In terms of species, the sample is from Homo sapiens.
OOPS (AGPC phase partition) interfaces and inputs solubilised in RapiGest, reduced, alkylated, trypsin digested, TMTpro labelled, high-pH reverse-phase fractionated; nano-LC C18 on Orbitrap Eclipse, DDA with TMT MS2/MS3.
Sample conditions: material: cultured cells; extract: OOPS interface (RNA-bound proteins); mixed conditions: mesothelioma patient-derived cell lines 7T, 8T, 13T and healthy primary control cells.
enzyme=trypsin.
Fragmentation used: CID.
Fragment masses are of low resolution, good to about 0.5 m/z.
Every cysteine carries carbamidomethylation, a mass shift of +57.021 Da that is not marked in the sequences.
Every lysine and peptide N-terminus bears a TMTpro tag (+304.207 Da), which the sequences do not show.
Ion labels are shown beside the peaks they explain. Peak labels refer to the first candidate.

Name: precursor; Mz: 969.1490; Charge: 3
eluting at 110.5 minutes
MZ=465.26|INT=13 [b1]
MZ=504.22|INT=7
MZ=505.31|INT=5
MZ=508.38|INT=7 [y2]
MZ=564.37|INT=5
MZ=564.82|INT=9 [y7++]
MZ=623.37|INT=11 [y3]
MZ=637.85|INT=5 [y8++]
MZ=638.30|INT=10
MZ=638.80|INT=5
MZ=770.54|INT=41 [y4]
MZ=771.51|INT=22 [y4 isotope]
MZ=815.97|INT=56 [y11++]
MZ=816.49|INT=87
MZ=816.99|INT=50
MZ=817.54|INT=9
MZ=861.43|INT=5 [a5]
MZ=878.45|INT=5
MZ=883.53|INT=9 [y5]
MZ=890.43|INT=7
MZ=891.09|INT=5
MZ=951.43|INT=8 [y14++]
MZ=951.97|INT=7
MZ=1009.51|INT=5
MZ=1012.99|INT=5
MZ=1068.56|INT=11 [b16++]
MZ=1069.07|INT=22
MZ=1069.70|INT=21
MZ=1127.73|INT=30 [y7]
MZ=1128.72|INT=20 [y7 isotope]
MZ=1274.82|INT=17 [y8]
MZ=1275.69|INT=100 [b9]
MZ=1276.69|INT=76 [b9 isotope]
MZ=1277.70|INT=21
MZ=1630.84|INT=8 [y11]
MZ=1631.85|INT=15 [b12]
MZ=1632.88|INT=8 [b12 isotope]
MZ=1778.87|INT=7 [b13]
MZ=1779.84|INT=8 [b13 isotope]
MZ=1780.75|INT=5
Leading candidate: CPPETDDGVPCVFPFIFN(+0.98)GK (very likely)
Modifications: deamidation on N18; Elemental formula: C120[13C]14H199N25[15N]4O38S2; Calculated mass: 2904.4323 Da; Bonds covered: 9 of 19; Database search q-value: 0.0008; Source protein: Cation-independent mannose-6-phosphate receptor (IGF2R, P11717); Taxon: Homo sapiens; Order not fixed by the main ion series: P2-D6, D7-V9, P10-V12, P14-F15, G19-K20